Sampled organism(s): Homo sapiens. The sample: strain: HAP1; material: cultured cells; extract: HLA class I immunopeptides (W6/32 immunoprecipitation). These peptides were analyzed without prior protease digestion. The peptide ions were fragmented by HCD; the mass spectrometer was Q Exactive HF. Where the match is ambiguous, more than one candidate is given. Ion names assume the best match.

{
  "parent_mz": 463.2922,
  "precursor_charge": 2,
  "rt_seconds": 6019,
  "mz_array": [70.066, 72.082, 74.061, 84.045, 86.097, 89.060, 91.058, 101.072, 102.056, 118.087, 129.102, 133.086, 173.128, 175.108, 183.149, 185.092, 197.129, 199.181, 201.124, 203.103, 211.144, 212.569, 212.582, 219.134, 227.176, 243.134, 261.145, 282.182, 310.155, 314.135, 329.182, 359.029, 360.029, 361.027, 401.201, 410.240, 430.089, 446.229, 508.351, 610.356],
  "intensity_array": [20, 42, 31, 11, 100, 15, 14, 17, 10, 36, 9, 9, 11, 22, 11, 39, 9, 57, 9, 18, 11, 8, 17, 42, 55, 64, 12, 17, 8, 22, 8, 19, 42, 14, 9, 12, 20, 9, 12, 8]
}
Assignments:
* 118.087 = y1+
* 219.134 = y2+
* 227.176 = b2+
* 508.351 = b5+
* 201.124 = y2-H2O+
* 329.182 = y3-H2O+
* 401.201 = y4-NH3+
* 610.356 = y6-H2O+
* 199.181 = a2+
* 183.149 = int. PL-CO
* 211.144 = int. PL
* 282.182 = int. LAP
* 410.240 = int. PLAQ
* 70.066 = imm P
* 72.082 = imm V
* 74.061 = imm T
* 84.045 = imm Q-NH3
* 86.097 = imm L/I
* 101.072 = imm Q
Proposed sequence: LLAPLAQTV
Confidence in the match: confident, 99%
Share of listed intensity explained: 56%; Bonds covered: 4 of 8; Protein match: Anillin (ANLN, Q9NQW6); Taxon: Homo sapiens; Neutral mass: 924.570 Da; Stretches of unproven order: A3-L5, A6-Q7